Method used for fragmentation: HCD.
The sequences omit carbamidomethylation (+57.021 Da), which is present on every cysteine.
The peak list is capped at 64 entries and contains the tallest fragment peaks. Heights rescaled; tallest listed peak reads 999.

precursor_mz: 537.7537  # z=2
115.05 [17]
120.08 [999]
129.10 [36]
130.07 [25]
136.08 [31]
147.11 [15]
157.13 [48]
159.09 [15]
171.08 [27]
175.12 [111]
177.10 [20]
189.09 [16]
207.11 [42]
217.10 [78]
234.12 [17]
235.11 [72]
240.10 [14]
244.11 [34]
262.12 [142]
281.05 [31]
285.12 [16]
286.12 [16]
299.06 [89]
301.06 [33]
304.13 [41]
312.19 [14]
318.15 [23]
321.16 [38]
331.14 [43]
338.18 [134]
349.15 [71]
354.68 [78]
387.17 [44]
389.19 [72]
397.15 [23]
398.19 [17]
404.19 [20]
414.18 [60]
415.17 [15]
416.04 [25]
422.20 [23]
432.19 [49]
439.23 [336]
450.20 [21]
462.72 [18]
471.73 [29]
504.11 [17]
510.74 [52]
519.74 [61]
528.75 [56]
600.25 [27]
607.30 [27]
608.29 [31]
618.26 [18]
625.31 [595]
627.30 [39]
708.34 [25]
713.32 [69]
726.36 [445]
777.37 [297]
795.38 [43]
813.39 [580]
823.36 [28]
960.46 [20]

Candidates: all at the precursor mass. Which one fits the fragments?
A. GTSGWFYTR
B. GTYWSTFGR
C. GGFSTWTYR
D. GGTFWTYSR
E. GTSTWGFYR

It's C: GGFSTWTYR.

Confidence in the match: secure, 99%
Peak assignments:
175.12: y1 +R
338.18: y2 +Y
439.23: y3 +T
625.31: y4 +W
726.36: y5 +T
813.39: y6 +S
960.46: y7 +F
115.05: b2 +GG
262.12: b3 +F
349.15: b4 +S
450.20: b5 +T
321.16: y2-NH3
422.20: y3-NH3
607.30: y4-H2O
608.29: y4-NH3
708.34: y5-H2O
354.68: y5-H2O^2
795.38: y6-H2O
398.19: y6-H2O^2
471.73: y7-H2O^2
244.11: b3-H2O
331.14: b4-H2O
432.19: b5-H2O
234.12: a3
528.75: parent-H2O^2
171.08: internal ST-H2O
189.09: internal ST
207.11: internal FS-CO
217.10: internal FS-H2O
235.11: internal FS
120.08: imm F
136.08: imm Y
159.09: imm W